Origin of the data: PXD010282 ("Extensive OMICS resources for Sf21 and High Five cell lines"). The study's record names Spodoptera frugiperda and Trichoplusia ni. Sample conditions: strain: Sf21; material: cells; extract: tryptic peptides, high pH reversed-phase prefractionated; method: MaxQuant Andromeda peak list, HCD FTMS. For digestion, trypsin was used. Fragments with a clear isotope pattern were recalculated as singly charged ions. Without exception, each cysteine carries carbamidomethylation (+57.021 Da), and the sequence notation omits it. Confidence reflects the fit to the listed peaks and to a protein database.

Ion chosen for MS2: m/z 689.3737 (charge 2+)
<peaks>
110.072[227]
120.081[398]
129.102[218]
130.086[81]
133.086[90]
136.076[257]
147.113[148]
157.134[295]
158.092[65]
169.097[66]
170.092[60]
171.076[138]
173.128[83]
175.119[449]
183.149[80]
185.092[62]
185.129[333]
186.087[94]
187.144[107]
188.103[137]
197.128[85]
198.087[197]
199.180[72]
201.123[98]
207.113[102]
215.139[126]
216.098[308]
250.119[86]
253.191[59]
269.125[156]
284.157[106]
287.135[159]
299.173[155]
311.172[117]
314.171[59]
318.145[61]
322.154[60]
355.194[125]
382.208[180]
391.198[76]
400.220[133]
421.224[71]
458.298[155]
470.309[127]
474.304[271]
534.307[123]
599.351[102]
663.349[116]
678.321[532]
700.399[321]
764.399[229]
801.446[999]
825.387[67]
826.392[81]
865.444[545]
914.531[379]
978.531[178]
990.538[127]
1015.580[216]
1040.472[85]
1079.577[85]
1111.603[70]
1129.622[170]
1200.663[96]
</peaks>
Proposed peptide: IANTLTTELVM(+15.99)R, 0.99
Molecular formula: C58H104N16O20S; Calculated mass: 1376.7334 Da; Share of listed intensity explained: 52%; Cleavages seen: 10 of 11; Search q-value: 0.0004; Precursor neutral mass: 1376.733 Da; Residues the ladder does not order: I1-A2
Ions assigned: y1 = 175.119, y2 = 322.154, y3 = 421.224, y4 = 534.307, y5 = 663.349, y6 = 764.399, y7 = 865.444, y8 = 978.531, y9 = 1079.577, b2 = 185.129, b3 = 299.173, b4 = 400.220, y1-NH3 = 158.092, y4-CH4SO = 470.309, y5-CH4SO = 599.351, y6-CH4SO = 700.399, y7-CH4SO = 801.446, y8-CH4SO = 914.531, y9-CH4SO = 1015.580, y10-CH4SO = 1129.622, y11-CH4SO = 1200.663, b4-H2O = 382.208, a2 = 157.134, internal ANT-H2O = 269.125, internal ANT = 287.135